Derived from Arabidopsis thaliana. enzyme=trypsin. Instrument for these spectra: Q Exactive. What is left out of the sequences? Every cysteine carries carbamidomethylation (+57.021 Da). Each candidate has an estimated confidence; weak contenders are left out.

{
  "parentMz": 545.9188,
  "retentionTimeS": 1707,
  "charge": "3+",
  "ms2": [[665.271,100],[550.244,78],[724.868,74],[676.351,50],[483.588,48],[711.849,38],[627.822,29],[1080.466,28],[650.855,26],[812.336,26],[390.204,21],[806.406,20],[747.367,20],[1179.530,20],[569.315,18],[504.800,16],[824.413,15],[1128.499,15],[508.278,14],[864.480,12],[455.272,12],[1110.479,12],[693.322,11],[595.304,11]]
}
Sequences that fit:
- LAWHSAGTFDCQSR, fairly high
PTMs: only the fixed ones | Molecular formula: C70H102N22O22S | Calculated monoisotopic mass: 1634.7260 Da | Precursor error: +5.2 ppm | Share of listed intensity explained: 41% | Bonds covered: 5 of 13 | Source protein: L-ascorbate peroxidase 1, cytosolic (APX1, Q05431) | Protein positions: 39-52 | Neutral mass: 1634.735 Da
Marked peaks:
665.271 → y5
550.244 → y4
812.336 → y6
806.406 → b8-H2O
824.413 → b8
1128.499 → y10
508.278 → b4
1110.479 → y10-H2O
595.304 → b5